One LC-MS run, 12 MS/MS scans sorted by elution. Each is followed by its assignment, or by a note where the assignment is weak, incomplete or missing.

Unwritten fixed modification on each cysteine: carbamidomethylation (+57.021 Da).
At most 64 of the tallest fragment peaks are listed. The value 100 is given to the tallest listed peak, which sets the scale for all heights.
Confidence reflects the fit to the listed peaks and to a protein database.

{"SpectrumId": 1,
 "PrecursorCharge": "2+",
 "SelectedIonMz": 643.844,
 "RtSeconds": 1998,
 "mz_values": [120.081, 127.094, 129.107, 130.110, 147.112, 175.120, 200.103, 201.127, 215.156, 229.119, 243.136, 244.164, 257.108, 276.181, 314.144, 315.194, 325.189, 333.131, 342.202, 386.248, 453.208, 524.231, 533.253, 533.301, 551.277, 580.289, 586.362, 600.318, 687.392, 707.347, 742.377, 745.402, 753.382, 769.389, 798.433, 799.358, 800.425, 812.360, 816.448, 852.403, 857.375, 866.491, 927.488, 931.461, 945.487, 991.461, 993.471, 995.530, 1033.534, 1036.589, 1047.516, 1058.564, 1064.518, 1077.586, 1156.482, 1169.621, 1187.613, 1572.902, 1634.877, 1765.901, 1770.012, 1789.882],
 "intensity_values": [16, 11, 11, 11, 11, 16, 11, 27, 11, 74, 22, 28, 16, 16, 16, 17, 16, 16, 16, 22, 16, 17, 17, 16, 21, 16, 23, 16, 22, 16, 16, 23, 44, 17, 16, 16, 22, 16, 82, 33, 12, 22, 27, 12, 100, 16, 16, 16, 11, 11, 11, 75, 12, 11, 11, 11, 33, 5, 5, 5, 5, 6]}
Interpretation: VELEETSIAAPK, firm
Labelled peaks:
y1: 147.11
a2: 201.13
b2: 229.12
int. EL: 243.14
y2: 244.16
b3: 342.20
y6: 586.36
y7: 687.39
y8-H2O: 798.43
y8: 816.45
y9-H2O: 927.49
y9: 945.49
y10: 1058.56
y11-H2O: 1169.62
y11: 1187.61

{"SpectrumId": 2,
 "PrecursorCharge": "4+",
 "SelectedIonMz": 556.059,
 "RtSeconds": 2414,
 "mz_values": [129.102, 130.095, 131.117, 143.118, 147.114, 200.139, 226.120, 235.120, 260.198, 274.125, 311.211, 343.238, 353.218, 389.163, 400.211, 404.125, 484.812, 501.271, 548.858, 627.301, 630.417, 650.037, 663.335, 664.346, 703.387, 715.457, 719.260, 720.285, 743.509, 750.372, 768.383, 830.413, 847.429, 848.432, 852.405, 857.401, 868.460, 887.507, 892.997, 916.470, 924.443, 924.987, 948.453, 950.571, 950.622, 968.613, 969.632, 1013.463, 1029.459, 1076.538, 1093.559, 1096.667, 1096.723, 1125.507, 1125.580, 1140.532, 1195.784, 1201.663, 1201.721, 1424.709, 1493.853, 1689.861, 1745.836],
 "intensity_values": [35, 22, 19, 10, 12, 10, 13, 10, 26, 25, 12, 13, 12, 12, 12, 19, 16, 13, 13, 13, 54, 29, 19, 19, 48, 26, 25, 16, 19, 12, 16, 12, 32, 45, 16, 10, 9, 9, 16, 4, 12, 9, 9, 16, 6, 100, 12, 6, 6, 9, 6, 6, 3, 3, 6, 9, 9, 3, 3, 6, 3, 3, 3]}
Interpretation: ICDQM[Oxidation]KPHVKPGAIGISLIK, firm
Labelled peaks:
y1-H2O: 129.10
y1: 147.11
int. PGA: 226.12
int. PH: 235.12
y2: 260.20
b2: 274.13
int. CDQ: 404.13
y10²⁺: 484.81
y11²⁺: 548.86
b10²⁺: 627.30
y6: 630.42
y18³⁺: 650.04
y19³⁺: 703.39
y14²⁺: 715.46
y7: 743.51
b17-NH3²⁺: 916.47
b17²⁺: 924.99
y10-H2O: 950.62
y10: 968.61
y11: 1096.72
b9: 1125.51
y12: 1195.78

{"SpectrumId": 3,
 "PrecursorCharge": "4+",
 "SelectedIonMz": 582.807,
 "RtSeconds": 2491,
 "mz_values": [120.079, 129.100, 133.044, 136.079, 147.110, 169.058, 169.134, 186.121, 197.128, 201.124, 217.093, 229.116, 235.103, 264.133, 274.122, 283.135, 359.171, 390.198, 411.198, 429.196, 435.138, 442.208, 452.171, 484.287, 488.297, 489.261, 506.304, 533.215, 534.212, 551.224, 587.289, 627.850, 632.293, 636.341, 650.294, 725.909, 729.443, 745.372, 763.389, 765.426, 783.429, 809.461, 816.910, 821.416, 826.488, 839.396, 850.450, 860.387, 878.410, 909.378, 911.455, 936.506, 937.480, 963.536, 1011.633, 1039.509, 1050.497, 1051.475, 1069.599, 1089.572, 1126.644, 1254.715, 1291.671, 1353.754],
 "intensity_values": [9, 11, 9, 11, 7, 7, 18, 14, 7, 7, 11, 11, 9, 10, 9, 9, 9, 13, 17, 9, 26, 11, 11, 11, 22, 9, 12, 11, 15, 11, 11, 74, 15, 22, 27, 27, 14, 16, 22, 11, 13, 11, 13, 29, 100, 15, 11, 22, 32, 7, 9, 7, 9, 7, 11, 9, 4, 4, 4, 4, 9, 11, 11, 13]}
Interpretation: QYCVVLDPVGADGKPQLGQKR, firm
Labelled peaks:
immonium C(cam): 133.04
int. PV-CO: 169.13
int. PV: 197.13
a2: 264.13
b2-H2O: 274.12
b3-NH3: 435.14
y4: 488.30
y9²⁺: 506.30
b4-H2O: 533.22
b4-NH3: 534.21
b4: 551.22
y12²⁺: 627.85
b5-H2O: 632.29
b5: 650.29
y14²⁺: 725.91
y6: 729.44
b6-H2O: 745.37
b6: 763.39
y15²⁺: 783.43
y7-NH3: 809.46
y7: 826.49
b7-H2O: 860.39
b7: 878.41
y10: 1126.64
y12: 1254.72
y13: 1353.75

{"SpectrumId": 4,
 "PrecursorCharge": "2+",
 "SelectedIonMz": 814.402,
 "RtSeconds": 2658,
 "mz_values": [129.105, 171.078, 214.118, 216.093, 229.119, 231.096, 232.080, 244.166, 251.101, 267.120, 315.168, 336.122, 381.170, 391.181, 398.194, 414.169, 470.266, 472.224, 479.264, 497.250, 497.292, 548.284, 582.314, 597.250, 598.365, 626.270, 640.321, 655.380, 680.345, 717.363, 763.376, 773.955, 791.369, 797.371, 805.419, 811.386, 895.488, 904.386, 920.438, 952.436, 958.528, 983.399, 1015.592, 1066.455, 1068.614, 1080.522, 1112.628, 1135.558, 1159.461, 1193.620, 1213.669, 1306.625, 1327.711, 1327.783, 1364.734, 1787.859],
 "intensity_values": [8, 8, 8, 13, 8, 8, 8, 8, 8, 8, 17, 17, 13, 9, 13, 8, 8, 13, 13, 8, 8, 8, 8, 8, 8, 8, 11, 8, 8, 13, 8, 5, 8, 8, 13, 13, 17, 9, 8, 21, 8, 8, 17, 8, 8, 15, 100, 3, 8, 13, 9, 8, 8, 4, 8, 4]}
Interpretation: DYGVLKEDEGLAYR, tentative; alternatively DYGVLKEDEGIAYR, tentative
Mass alone cannot separate the I and L versions.
Labelled peaks (top candidate):
a2: 251.10
b3: 336.12
b7: 805.42
b8: 920.44
y8: 952.44
y9: 1080.52
y10: 1193.62

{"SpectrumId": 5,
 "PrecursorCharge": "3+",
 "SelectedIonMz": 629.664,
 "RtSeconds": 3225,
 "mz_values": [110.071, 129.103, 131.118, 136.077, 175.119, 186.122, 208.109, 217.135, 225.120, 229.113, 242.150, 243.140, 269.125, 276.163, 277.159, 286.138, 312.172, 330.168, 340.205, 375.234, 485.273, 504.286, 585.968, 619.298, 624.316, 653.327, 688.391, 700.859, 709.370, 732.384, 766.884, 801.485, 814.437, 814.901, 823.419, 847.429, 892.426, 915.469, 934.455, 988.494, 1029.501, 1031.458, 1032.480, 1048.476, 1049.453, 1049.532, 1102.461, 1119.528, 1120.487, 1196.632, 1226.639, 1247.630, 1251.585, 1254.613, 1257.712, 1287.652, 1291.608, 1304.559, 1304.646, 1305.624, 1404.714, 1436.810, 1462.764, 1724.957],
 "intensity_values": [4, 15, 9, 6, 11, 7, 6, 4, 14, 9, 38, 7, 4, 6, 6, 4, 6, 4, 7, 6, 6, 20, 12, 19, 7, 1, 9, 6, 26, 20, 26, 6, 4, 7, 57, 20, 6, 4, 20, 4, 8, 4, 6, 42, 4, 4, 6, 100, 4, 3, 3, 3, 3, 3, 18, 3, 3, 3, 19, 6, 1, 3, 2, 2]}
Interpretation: LQIDLGKANSDLDEVTR, firm
Labelled peaks:
y1: 175.12
int. GK: 186.12
b2-NH3: 225.12
b2: 242.15
y2: 276.16
int. DLG: 286.14
int. EVT: 330.17
y3: 375.23
y4: 504.29
y5: 619.30
y11²⁺: 624.32
y13-NH3²⁺: 700.86
y13²⁺: 709.37
y6: 732.38
y14²⁺: 766.88
y15-NH3²⁺: 814.90
y15²⁺: 823.42
y7: 847.43
y8: 934.46
y9-NH3: 1031.46
y9: 1048.48
y10: 1119.53
y11: 1247.63
y12: 1304.65

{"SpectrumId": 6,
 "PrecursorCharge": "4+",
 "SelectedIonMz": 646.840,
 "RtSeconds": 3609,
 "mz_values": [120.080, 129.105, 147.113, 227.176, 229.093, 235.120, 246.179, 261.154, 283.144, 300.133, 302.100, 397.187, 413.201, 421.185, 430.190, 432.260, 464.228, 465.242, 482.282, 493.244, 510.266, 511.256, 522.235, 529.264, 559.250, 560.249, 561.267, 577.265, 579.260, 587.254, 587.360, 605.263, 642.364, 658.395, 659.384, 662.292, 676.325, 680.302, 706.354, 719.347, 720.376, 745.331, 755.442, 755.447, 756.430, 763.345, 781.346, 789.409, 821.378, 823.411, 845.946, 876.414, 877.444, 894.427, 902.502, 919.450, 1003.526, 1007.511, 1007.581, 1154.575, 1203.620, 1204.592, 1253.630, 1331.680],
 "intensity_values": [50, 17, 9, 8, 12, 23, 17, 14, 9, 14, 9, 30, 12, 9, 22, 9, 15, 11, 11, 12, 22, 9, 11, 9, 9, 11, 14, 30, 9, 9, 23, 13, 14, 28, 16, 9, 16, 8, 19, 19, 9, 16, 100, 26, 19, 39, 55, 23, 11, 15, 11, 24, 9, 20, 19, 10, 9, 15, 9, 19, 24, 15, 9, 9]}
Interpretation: ASPHADTTILFVKGEDFPANNIVK, firm
Labelled peaks:
immonium F: 120.08
y1: 147.11
int. IL: 227.18
int. NN: 229.09
int. PH: 235.12
y2: 246.18
int. GED: 302.10
int. PHAD: 421.19
int. KGED: 430.19
int. FVKG: 432.26
b5: 464.23
int. PANNI: 510.27
b6: 579.26
y5: 587.36
y6: 658.40
b7-H2O: 662.29
b7: 680.30
y7: 755.44
b8-H2O: 763.35
b8: 781.35
y14²⁺: 789.41
y15²⁺: 845.95
b9-H2O: 876.41
b9: 894.43
y8: 902.50
b10: 1007.51
b11: 1154.58
y11: 1203.62
b12: 1253.63
y12: 1331.68

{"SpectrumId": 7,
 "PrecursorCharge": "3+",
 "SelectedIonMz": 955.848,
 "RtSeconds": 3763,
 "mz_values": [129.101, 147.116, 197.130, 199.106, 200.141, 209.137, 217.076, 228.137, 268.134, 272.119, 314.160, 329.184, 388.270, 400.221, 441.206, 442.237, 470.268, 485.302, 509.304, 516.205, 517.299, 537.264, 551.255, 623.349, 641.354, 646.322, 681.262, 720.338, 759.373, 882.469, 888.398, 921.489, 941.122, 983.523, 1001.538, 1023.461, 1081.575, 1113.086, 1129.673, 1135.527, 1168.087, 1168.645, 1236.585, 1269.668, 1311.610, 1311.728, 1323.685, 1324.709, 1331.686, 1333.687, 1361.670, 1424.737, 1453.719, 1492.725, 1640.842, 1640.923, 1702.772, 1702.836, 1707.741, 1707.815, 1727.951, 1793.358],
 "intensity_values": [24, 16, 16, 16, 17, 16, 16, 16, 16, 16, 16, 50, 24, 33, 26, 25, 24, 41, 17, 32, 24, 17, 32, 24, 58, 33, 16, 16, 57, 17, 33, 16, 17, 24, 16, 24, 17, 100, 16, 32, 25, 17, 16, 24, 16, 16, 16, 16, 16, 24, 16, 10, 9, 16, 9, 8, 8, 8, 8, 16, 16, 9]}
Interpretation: AKEAIQPTLEGSPTGGQAKEILEELQK, good
Labelled peaks:
y1-H2O: 129.10
y1: 147.12
b2: 200.14
b3: 329.18
b4: 400.22
y4: 517.30
b6-H2O: 623.35
b6: 641.35
y8-H2O: 983.52
y8: 1001.54
b10: 1081.58
y21²⁺: 1113.09
y11-NH3: 1311.73
y25-H2O²⁺: 1324.71
y25²⁺: 1333.69
y16: 1727.95

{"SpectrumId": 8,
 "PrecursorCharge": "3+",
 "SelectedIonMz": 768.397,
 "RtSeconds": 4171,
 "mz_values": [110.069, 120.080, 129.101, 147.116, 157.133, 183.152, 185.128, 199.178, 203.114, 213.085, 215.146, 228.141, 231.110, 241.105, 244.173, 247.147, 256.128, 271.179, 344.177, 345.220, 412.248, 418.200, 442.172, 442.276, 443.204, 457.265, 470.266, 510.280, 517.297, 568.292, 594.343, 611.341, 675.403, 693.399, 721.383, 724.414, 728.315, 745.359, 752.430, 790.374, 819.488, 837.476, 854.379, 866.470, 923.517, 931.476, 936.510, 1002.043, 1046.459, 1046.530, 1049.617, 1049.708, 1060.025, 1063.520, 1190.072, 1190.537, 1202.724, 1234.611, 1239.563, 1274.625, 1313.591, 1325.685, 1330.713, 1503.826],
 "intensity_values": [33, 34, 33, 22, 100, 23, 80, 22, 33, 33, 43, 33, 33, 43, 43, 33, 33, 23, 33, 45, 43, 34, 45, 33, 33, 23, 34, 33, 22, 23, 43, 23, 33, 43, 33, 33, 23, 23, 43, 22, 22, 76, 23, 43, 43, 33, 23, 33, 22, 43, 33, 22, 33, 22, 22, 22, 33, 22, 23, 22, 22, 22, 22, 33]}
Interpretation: AIEEEGGNPDEIIVHLEITPK, good
Labelled peaks:
immonium H: 110.07
y1-H2O: 129.10
y1: 147.12
a2: 157.13
b2: 185.13
y3: 345.22
int. LEIT: 457.27
y13²⁺: 752.43
y7-H2O: 819.49
y7: 837.48
y16²⁺: 866.47
y9: 1049.62
y19²⁺: 1060.03
y13: 1503.83

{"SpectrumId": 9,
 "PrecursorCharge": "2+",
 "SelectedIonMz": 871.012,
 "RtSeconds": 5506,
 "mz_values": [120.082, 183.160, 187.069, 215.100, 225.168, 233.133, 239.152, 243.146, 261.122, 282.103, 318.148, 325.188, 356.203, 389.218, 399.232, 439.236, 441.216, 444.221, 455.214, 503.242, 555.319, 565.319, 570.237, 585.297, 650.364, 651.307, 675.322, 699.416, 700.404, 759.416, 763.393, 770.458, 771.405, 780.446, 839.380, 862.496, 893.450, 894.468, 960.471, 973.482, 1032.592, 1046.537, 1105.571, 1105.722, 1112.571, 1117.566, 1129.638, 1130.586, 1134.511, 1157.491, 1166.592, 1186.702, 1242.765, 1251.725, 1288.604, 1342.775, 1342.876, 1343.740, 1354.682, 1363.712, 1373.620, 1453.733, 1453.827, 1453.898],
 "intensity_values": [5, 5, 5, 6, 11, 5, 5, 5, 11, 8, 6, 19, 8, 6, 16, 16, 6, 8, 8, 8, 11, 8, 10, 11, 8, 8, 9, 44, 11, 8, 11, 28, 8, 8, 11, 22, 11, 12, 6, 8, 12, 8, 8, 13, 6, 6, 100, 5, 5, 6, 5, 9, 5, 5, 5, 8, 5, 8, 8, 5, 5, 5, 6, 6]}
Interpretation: RLEGVPQILVFLSGGR, tentative
Labelled peaks:
immonium F: 120.08
b3: 399.23
b4-NH3: 439.24
b5: 555.32
b7-NH3: 763.39
b7: 780.45
prec-NH3²⁺: 862.50
y11: 1186.70
y13: 1342.78
y14-H2O: 1453.83

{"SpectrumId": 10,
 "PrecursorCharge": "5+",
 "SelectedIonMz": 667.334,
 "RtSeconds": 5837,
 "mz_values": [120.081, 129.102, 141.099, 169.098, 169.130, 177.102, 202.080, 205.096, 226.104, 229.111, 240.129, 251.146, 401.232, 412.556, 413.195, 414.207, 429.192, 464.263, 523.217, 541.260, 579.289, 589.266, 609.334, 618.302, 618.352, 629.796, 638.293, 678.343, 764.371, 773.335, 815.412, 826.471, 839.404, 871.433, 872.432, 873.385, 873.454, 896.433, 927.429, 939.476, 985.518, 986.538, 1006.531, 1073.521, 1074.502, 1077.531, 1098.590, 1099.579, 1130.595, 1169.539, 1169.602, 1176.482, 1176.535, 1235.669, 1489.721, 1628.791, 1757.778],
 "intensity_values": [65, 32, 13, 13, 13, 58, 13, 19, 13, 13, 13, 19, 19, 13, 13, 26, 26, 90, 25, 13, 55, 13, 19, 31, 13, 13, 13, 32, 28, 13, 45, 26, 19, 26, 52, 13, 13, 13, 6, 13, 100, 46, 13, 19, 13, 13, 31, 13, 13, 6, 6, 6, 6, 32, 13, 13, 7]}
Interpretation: GFSGPAELSNNIFKELDDYHLLGHVDAAFR, good
Labelled peaks:
immonium F: 120.08
int. PA: 169.10
a2: 177.10
int. SN: 202.08
b2: 205.10
y11³⁺: 412.56
y4: 464.26
y5: 579.29
y11-H2O²⁺: 609.33
y7: 815.41
y15²⁺: 871.43
y8: 872.43
y16-NH3²⁺: 927.43
y24³⁺: 939.48
y9: 985.52
y18²⁺: 1073.52
b11: 1074.50
y10: 1098.59
b12-H2O: 1169.54
y11: 1235.67
y14: 1628.79

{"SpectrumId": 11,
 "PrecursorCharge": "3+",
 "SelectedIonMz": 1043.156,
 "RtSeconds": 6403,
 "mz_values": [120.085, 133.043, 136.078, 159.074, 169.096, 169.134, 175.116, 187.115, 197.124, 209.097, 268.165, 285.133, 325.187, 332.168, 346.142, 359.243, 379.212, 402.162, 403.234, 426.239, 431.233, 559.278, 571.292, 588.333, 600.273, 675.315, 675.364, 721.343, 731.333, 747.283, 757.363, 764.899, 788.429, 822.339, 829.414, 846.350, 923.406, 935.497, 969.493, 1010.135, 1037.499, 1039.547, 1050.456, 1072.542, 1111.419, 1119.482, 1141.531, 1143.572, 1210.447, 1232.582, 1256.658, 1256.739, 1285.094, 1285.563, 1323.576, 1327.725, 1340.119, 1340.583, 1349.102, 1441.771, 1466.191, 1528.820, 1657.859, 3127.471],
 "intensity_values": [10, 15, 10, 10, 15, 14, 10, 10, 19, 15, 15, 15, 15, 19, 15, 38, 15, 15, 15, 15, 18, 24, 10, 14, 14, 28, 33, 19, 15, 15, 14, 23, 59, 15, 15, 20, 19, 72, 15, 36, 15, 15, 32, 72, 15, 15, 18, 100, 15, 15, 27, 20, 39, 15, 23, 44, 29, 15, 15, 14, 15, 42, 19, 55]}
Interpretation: VPAYQGDDGFCLFESNAIAHFLSNDALR, firm
Labelled peaks:
immonium C(cam): 133.04
immonium Y: 136.08
int. PA: 169.10
a2: 169.13
y1: 175.12
b3: 268.17
int. HF: 285.13
y3: 359.24
int. ESNA: 402.16
a4: 403.23
b4: 431.23
b5: 559.28
y5-NH3: 571.29
b7: 731.33
y14²⁺: 764.90
y7: 788.43
y15²⁺: 829.41
b8: 846.35
y8: 935.50
y27³⁺: 1010.14
prec-NH3³⁺: 1037.50
b10: 1050.46
y9: 1072.54
y10: 1143.57
y11: 1256.66
y23²⁺: 1285.09
b12: 1323.58
y12: 1327.73
y24-H2O²⁺: 1340.12
y24-NH3²⁺: 1340.58
y24²⁺: 1349.10
y13: 1441.77
y26²⁺: 1466.19
y15: 1657.86
prec: 3127.47

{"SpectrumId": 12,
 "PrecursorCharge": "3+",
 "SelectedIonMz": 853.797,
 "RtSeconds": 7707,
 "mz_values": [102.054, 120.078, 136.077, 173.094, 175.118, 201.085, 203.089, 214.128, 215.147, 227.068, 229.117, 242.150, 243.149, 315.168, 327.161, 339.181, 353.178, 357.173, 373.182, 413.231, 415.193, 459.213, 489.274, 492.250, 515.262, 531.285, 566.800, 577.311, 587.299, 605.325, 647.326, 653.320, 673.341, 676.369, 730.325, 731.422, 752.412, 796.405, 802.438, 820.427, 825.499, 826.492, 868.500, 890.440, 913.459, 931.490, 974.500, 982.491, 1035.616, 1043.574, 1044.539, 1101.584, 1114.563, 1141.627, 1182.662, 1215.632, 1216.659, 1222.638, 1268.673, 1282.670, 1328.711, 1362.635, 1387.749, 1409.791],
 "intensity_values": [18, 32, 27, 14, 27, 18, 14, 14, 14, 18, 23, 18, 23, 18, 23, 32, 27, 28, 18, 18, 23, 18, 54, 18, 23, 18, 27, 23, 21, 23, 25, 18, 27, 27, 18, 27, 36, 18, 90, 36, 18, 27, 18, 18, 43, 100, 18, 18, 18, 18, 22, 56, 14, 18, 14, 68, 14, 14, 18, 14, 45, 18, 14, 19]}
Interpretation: YSIQLSQLQAVINGLEAELSQVR, good
Labelled peaks:
immonium E: 102.05
immonium Y: 136.08
y1: 175.12
y4: 489.27
b4: 492.25
b5: 605.33
y7: 802.44
b7: 820.43
y8-H2O: 913.46
y8: 931.49
b9-NH3: 1044.54
y10: 1101.58
y11: 1215.63
y12: 1328.71
y13-H2O: 1409.79

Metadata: Origin (species): Cyprinus carpio. Proteolytic enzyme: trypsin. Mass spectrometer used: TripleTOF 5600.